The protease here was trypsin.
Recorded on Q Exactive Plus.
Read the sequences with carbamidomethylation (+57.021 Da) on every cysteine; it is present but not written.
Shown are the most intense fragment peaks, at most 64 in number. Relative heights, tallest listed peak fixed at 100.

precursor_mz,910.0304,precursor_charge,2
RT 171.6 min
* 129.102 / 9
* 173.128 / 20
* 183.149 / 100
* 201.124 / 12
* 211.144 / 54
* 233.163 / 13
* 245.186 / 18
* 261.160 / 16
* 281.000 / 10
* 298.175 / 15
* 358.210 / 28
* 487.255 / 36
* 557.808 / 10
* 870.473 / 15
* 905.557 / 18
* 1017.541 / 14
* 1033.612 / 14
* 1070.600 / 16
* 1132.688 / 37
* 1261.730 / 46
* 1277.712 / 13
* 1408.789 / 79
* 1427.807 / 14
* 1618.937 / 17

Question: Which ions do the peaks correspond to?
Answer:
173.128	a2
183.149	int. LP-CO
201.124	b2
211.144	int. LP
233.163	int. IF-CO
245.186	y2
261.160	int. IF
298.175	b3
358.210	int. PIF
487.255	int. PIFE
905.557	y7
1033.612	y8
1070.600	b9
1132.688	y9
1261.730	y10
1408.789	y11
1427.807	b12
1618.937	y13

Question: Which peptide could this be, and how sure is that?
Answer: SLPIFEVQRPFLFLL
Confidence in the match: confident
Next best: none close

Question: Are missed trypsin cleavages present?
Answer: None were missed.

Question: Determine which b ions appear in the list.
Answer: b2, b3, b9 and b12.

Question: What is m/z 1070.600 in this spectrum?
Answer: At m/z 1070.600 the ion is b9, which denotes the first 9 residues (SLPIFEVQR), charge 1+.